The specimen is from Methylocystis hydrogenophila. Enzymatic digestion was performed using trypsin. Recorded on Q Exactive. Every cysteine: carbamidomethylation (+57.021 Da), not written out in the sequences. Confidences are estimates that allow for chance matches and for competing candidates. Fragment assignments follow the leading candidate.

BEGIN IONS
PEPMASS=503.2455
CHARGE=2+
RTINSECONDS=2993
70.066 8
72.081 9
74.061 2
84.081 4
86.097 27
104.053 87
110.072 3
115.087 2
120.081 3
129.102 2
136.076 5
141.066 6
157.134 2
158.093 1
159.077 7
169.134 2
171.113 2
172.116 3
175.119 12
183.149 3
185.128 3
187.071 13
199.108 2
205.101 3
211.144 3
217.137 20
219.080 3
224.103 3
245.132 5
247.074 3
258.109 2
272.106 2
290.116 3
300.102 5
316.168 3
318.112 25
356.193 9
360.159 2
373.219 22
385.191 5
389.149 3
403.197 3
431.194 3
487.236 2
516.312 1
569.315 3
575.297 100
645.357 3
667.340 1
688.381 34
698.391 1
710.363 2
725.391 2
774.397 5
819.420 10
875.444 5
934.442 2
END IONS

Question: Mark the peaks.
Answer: 175.119 = y1, 373.219 = y3, 575.297 = y5, 688.381 = y6, 819.420 = y7, 934.442 = y8, 187.071 = b2, 318.112 = b3, 431.194 = b4, 158.093 = y1-NH3, 356.193 = y3-NH3, 487.236 = y4-NH3, 300.102 = b3-H2O, 159.077 = a2, 290.116 = a3, 157.134 = IA-CO internal, 171.113 = PT-CO internal, 185.128 = IA internal, 199.108 = PT internal, 217.137 = MI-CO internal, 219.080 = DM-CO internal, 245.132 = MI internal, 247.074 = DM internal, 316.168 = MIA internal, 360.159 = DMI internal, 70.066 = P immonium, 74.061 = T immonium, 86.097 = L/I immonium, 104.053 = M immonium

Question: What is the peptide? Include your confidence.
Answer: ADMIAMPTR (prob. 99%)

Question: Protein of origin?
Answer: Universal stress protein (F7D13_10070, A0ABX6EIU0, Methylocystis rosea), residues 233 to 241; it is shared, with other genes numbering 1.

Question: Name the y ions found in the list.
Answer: y1, y3, y5, y6, y7 and y8.